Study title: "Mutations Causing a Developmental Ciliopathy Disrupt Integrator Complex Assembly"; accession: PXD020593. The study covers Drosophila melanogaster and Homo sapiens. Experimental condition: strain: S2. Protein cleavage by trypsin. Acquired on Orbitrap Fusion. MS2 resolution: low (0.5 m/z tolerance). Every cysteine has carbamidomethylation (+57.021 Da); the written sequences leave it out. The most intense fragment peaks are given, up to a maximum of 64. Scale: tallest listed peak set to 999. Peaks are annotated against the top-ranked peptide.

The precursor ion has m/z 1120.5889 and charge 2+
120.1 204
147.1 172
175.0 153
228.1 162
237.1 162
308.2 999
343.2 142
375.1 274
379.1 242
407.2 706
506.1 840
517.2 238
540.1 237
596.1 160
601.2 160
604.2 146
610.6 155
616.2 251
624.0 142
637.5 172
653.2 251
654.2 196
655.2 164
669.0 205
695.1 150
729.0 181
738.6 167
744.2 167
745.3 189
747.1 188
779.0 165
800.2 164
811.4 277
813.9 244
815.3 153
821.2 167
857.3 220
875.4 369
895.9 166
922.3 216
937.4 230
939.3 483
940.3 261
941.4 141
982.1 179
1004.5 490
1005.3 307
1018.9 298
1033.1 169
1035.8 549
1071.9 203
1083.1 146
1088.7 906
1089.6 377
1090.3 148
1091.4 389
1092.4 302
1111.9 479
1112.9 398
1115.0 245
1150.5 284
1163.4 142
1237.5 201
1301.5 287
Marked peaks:
147.1 y1
308.2 b3
375.1 y3
379.1 a4
407.2 b4
506.1 b5
616.2 y5
653.2 b6
744.2 y6
811.4 b8
922.3 b9-17
939.3 b9
940.3 b9 M+1
1004.5 y8
1005.3 y8 M+1
1035.8 y18^2
1091.4 y9
1092.4 y9 M+1
1111.9 precursor-18^2
1301.5 y11
Hits:
#1 LGHVVM[+15.9949]GTQPLSPYQQLVEK (99%)
Molecular formula: C100H162N26O30S; Monoisotopic mass: 2239.1671 Da; Precursor mass error: -1.7 ppm; Intensity explained: 46%; Bond coverage: 13 of 19; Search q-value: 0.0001; Stretches of unproven order: L1-G2, G7-T8, P10-L11, P13-Y14, Q16-L17, V18-E19